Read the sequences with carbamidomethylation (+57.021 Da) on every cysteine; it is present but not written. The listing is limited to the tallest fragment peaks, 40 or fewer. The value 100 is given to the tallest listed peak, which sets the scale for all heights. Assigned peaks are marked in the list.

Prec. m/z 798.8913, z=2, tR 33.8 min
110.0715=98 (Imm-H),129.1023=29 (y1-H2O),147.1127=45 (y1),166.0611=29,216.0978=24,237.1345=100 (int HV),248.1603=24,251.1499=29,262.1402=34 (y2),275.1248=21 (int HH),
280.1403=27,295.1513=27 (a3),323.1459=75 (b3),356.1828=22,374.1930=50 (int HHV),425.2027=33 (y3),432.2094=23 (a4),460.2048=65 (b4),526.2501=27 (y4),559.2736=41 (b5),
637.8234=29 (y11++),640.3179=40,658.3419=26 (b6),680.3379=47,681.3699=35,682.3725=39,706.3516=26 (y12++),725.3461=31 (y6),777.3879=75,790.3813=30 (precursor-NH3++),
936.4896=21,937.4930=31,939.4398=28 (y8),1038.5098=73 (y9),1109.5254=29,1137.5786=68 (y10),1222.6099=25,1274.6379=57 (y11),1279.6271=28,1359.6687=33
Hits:
- (carb)-AAHHVVVDQATYDK (prob. 85%)
Chemical formula: C69H105N21O23; Error: -0.7 ppm; Explained intensity: 65%; Bond coverage: 10 of 13; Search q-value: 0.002; Protein: 40S ribosomal protein S25 (A0A0F7STQ1); Protein positions: 29-42; Observed mass: 1595.768 Da

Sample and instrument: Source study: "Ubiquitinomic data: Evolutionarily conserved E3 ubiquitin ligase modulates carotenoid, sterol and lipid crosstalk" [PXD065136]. The biological material was derived from Phaffia rhodozyma. Recorded for this sample: strain: CBS 6938; genotype: wild type; material: cells; time: 12 h culture; extract: K-ε-GG ubiquitin remnant peptide enrichment. Protease for the digest: trypsin. Acquired on Q Exactive HF-X with HCD.